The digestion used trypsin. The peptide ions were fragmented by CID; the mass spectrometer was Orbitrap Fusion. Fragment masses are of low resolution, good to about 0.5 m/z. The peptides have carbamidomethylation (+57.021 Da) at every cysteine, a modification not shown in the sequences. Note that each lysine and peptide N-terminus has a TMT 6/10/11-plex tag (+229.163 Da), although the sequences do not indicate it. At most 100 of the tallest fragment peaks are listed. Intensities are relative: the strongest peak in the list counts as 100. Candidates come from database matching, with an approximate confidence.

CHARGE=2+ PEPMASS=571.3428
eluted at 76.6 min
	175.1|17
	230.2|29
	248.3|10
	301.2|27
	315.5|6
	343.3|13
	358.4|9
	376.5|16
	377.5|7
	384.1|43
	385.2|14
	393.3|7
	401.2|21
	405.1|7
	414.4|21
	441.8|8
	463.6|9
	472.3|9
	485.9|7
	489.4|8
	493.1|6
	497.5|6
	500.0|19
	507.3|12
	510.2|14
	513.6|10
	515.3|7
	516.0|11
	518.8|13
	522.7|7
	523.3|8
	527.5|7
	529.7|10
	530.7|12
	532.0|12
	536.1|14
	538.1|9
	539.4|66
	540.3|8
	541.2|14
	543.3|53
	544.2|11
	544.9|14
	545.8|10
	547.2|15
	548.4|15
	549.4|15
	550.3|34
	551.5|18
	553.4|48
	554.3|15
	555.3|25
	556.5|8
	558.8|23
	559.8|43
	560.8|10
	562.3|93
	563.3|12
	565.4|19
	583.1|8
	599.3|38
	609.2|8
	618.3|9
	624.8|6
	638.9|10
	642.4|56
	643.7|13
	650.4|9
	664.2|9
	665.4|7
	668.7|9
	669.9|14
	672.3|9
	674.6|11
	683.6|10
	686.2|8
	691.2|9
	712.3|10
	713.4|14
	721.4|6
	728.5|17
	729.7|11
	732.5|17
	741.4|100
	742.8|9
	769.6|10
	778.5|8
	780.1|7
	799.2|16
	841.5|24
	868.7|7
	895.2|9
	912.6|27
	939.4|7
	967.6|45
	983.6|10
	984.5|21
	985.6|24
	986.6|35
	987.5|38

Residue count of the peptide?
The peptide has 8 residues.

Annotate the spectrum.
175.1 y1+ +R
401.2 y3+ +PE
599.3 y5+ +VV
728.5 y6+ +E
841.5 y7+ +L
301.2 b1+ +A
414.4 b2+ +L
543.3 b3+ +E
642.4 b4+ +V
741.4 b5+ +V
967.6 b7+ +PE
515.3 a3+
562.3 p-H2O++
544.2 b3+ iso1

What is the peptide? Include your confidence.
ALEVVPER
Confidence in the match: firm